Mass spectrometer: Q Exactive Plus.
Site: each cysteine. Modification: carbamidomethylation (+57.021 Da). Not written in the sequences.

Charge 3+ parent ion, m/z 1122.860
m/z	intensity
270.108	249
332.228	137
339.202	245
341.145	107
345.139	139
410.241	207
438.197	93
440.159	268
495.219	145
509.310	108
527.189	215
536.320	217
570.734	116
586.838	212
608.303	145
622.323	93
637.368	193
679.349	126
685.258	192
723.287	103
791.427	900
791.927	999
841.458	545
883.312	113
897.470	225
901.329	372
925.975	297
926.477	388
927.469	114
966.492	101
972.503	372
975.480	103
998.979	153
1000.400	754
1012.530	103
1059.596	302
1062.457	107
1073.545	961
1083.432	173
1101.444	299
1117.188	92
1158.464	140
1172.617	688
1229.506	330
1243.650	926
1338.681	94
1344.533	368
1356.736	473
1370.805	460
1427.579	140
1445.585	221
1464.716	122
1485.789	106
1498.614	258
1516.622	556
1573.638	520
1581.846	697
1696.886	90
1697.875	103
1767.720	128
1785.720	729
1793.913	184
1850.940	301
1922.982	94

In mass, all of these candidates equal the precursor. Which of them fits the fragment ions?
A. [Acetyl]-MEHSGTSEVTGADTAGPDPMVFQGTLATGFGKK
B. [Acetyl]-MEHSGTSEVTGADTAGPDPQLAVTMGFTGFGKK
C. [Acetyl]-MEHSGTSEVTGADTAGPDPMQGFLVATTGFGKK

Choice B, [Acetyl]-MEHSGTSEVTGADTAGPDPQLAVTMGFTGFGKK. Matches among the b and y ions: 24 for A, 32 for B and 24 for C.

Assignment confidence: near certain, 99%
Ion assignments:
internal GPD	270.11
y3	332.23
internal PQL	339.20
internal DPQ	341.15
internal TGAD	345.14
internal PQLA	410.24
internal PDPQ	438.20
b3	440.16
internal PQLAV	509.31
b4	527.19
y5	536.32
b11-H2O^2	570.73
y12^2	622.32
y6	637.37
b6	685.26
b14^2	723.29
y15^2	791.43
y15^2 13C	791.93
y8	841.46
b8-H2O	883.31
y17^2	897.47
b8	901.33
y18^2	925.98
y18^2 13C	926.48
y9	972.50
b9	1000.40
b21^2	1062.46
y10	1073.55
b10-H2O	1083.43
b10	1101.44
precursor-NH3^3	1117.19
b11	1158.46
y11	1172.62
b12	1229.51
y12	1243.65
b13	1344.53
y13	1356.74
b14-H2O	1427.58
b14	1445.59
b15-H2O	1498.61
b15	1516.62
b16	1573.64
y15	1581.85
y16	1696.89
y16 13C	1697.88
b18-H2O	1767.72
b18	1785.72
y17	1793.91
y18	1850.94